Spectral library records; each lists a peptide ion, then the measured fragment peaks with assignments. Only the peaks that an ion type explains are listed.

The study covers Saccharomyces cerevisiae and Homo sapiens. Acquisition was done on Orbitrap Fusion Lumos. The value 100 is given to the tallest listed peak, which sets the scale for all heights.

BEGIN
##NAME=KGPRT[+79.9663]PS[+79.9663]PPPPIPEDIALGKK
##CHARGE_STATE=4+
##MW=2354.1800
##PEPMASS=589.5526
Peak m/z, rel_int [%], label
186.124, 6, b2
199.108, 6, int. PE-CO
227.103, 8, int. PE
308.198, 2, int. PPI
332.231, 8, y3
342.131, 17, int. PED
360.156, 7, b9 3+
392.507, 4, b10 3+
393.688, 11, b7-H3PO4 2+
405.252, 3, int. PPPI
442.215, 36, b8-H3PO4 2+
442.678, 3, b7 2+
445.315, 10, y4
455.215, 3, int. IPED
485.784, 63, y9 2+
490.741, 25, b9-H3PO4 2+
491.203, 9, b8 2+
502.304, 8, int. PPPPI
516.352, 17, y5
522.317, 9, b5-H3PO4
526.251, 6, int. PEDIA
539.269, 18, b10-H3PO4 2+
539.731, 86, b9 2+
587.795, 11, b11-H3PO4 2+
620.294, 3, b5
629.437, 10, y6
636.783, 6, b11 2+
639.335, 4, int. PEDIAL
639.381, 3, y12 2+
639.881, 3, y12 2+ 13C
644.337, 26, b12-H3PO4 2+
687.907, 3, y13 2+
688.399, 4, y13 2+ 13C
693.325, 25, b12 2+
736.432, 4, y14 2+
736.933, 6, y14 2+ 13C
744.464, 23, y7
786.369, 18, b7-H3PO4
814.897, 2, b15-H3PO4 2+
855.497, 2, y8-H2O
863.887, 3, b15 2+
866.335, 2, b7-H2O
873.507, 23, y8
952.552, 4, y9-H2O
970.561, 100, y9
1180.697, 3, y11
END
Estimated confidence: confident, 99%

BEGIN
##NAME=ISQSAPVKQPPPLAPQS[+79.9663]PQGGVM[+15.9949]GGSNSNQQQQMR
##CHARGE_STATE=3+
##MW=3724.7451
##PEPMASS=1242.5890
Peak m/z, rel_int [%], label
175.119, 31, y1
226.119, 23, int. QP
306.161, 15, y2
325.224, 31, int. PVK
405.252, 17, int. PPPL
434.220, 15, y3
476.287, 27, int. PPPLA
562.278, 30, y4
690.337, 19, y5
818.398, 25, y6
921.517, 41, b9-H2O
932.436, 20, y7
939.528, 100, b9
960.429, 29, y18 2+
1019.471, 33, y8
1036.581, 15, b10
1133.517, 31, y9
1220.549, 16, y10
1277.569, 17, y11
1334.587, 57, y12
1343.773, 17, b13
1345.141, 15, b27-H2O 2+
1345.633, 35, b27-H2O 2+ 13C
1414.807, 78, b14
1417.637, 22, y13-CH4SO
1418.634, 31, y13-CH4SO 13C
1481.629, 25, y13
1482.628, 26, y13 13C
1630.725, 19, y16-CH4SO
1631.740, 22, y16-CH4SO 13C
1694.733, 21, y16
1695.732, 30, y16 13C
END
Estimated confidence: confident, 99%

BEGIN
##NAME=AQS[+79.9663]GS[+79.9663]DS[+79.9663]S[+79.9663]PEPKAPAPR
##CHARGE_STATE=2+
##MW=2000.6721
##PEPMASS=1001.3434
Peak m/z, rel_int [%], label
175.119, 12, y1
200.103, 5, b2
255.146, 5, y2-NH3
269.125, 10, b3-H3PO4
272.172, 29, y2
440.263, 68, y4
511.300, 51, y5
608.173, 10, b6-H3PO4
736.448, 100, y7
769.309, 7, y14-H3PO4 2+
952.358, 12, p-H3PO4 2+
962.545, 62, y9
1031.566, 8, y10-H3PO4
1129.541, 5, y10
1198.570, 5, y11-H3PO4
END
Estimated confidence: confident, 99%

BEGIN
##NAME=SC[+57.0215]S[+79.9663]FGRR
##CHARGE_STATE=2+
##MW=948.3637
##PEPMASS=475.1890
Peak m/z, rel_int [%], label
112.087, 4, immonium R-NH3
157.109, 2, y1-H2O
175.120, 11, y1
248.071, 2, b2
268.160, 6, y4 2+
302.670, 20, y5-H3PO4 2+
371.216, 2, y3-NH3
382.686, 3, y6-H3PO4 2+
388.242, 2, y3
426.202, 100, p-H3PO4 2+
518.285, 2, y4-NH3
535.312, 6, y4
604.333, 5, y5-H3PO4
677.283, 2, b6-H3PO4
END
Estimated confidence: confident, 99%

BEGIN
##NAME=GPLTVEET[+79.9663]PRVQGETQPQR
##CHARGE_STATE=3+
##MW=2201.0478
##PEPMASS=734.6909
Peak m/z, rel_int [%], label
175.119, 8, y1
215.139, 3, int. LT
240.171, 5, a3
250.155, 3, b3-H2O
268.166, 10, b3
341.219, 3, a4
351.203, 9, b4-H2O
369.214, 7, b4
383.204, 4, y3-NH3
400.231, 4, y3
450.272, 4, b5-H2O
629.338, 4, y5
639.834, 2, y11-NH3 2+
648.346, 100, y11 2+
689.864, 15, y12-H3PO4 2+
729.021, 2, p-NH3 3+
754.386, 12, y13-H3PO4 2+
794.368, 3, y13-H2O 2+
803.373, 2, y13 2+
818.908, 26, y14-H3PO4 2+
858.890, 11, y14-H2O 2+
867.897, 4, y14 2+
868.441, 29, y15-H3PO4 2+
917.432, 16, y15 2+
918.966, 43, y16-H3PO4 2+
943.460, 4, y8
967.955, 20, y16 2+
975.510, 16, y17-H3PO4 2+
1024.499, 7, y17 2+
1042.532, 5, y9
END
Estimated confidence: confident, 99%